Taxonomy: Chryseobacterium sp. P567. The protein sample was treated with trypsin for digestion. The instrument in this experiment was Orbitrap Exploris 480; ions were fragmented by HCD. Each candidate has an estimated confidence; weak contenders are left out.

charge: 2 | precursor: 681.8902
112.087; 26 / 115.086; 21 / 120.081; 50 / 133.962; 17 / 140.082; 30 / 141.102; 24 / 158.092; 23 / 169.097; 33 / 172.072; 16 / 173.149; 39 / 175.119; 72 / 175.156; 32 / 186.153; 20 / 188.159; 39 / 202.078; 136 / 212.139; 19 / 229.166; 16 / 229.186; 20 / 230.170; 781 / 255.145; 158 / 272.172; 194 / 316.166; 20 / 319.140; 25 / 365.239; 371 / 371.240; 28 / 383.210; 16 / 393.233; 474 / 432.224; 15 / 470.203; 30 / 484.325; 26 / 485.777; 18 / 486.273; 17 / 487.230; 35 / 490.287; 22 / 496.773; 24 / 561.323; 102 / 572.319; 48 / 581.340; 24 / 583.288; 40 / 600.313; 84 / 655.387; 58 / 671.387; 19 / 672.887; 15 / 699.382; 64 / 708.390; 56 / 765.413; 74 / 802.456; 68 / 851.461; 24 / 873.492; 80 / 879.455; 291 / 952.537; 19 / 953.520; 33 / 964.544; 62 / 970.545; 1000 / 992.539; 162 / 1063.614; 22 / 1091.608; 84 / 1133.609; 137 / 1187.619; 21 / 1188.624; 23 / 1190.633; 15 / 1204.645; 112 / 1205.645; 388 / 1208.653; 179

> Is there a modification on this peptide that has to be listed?
Yes (a TMT 6/10/11-plex tag on the N-terminus).

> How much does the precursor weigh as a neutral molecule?
The calculation (m/z − 1.00728) × 2 returns 1361.766 Da.

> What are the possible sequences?
(tmt)-YPAFGNLVPR
Match confidence: high

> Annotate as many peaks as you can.
175.119 -> y1, 272.172 -> y2, 371.240 -> y3, 484.325 -> y4, 655.387 -> y6, 802.456 -> y7, 873.492 -> y8, 970.545 -> y9, 485.777 -> y9²⁺, 393.233 -> b1, 490.287 -> b2, 561.323 -> b3, 708.390 -> b4, 765.413 -> b5, 879.455 -> b6, 992.539 -> b7, 1091.608 -> b8, 158.092 -> y1-NH3, 255.145 -> y2-NH3, 581.340 -> y5-NH3, 953.520 -> y9-NH3, 365.239 -> a1, 851.461 -> a6, 964.544 -> a7, 1063.614 -> a8, 672.887 -> prec-H2O²⁺, 141.102 -> int PA-CO, 169.097 -> int PA, 172.072 -> int GN, 316.166 -> int PAF, 319.140 -> int FGN, 432.224 -> int FGNL, 487.230 -> int PAFGN, 600.313 -> int PAFGNL, 112.087 -> immonium R-NH3, 120.081 -> immonium F, 230.170 -> whole tag